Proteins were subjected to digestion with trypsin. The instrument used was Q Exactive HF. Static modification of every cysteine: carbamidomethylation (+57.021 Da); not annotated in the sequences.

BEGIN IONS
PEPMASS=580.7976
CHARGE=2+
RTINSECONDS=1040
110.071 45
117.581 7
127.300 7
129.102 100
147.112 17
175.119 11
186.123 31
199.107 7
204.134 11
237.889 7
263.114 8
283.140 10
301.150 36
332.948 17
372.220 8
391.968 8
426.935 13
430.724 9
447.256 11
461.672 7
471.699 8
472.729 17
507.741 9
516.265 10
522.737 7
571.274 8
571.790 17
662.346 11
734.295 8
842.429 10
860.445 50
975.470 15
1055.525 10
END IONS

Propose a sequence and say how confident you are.
GKDPTSGAKDGK
Match probability: 0.99
Not ruled out: none

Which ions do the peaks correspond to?
129.10 y1-18
147.11 y1
186.12 b2
199.11 PT internal
204.13 y2
283.14 b3-18
301.15 b3
430.72 y9^2
447.26 y4
507.74 b11^2
571.79 p-18^2
662.35 y7
842.43 b9
860.45 y9
975.47 y10

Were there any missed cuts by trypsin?
Cleavage did not occur after K2 and K9; the total is 2.

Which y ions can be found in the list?
y1, y2, y4, y7, y9 and y10.

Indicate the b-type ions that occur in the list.
b2, b3, b9 and b11.

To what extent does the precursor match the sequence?
The calculated m/z is 580.7989, so the error is -2.3 ppm.